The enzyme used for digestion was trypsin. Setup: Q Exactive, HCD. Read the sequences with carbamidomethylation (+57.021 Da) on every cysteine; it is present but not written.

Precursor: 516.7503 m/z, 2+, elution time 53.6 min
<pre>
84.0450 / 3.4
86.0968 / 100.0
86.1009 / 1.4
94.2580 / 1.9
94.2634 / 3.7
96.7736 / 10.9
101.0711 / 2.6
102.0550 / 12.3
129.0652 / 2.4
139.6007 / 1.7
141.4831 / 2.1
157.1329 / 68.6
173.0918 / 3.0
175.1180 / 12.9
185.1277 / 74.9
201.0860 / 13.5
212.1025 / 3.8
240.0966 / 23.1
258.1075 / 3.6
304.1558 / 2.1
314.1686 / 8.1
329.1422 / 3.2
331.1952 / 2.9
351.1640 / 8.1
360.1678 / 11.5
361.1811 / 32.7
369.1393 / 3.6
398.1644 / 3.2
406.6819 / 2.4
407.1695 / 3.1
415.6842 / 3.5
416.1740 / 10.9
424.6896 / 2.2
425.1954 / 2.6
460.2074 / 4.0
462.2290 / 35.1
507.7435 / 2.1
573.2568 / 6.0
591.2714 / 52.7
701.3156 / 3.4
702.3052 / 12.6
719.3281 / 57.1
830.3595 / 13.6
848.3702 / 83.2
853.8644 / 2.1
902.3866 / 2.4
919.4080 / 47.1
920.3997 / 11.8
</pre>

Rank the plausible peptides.
LAEQETGER - 99%

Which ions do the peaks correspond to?
175.12 = y1; 361.18 = y3; 462.23 = y4; 591.27 = y5; 719.33 = y6; 360.17 = y6++; 848.37 = y7; 424.69 = y7++; 919.41 = y8; 460.21 = y8++; 185.13 = b2; 314.17 = b3; 573.26 = y5-H2O; 701.32 = y6-H2O; 702.31 = y6-NH3; 351.16 = y6-H2O++; 830.36 = y7-H2O; 415.68 = y7-H2O++; 416.17 = y7-NH3++; 902.39 = y8-NH3; 157.13 = a2; 507.74 = precursor-H2O++; 173.09 = internal-AE-CO; 201.09 = internal-AE; 240.10 = internal-EQ-H2O; 258.11 = internal-EQ; 329.14 = internal-AEQ; 84.05 = imm. E-H2O; 86.10 = imm. L/I; 101.07 = imm. Q; 102.06 = imm. E

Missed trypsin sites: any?
No missed sites.

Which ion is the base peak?
m/z 86.0968 is labelled imm. L/I, which refers to the immonium ion of leucine or isoleucine.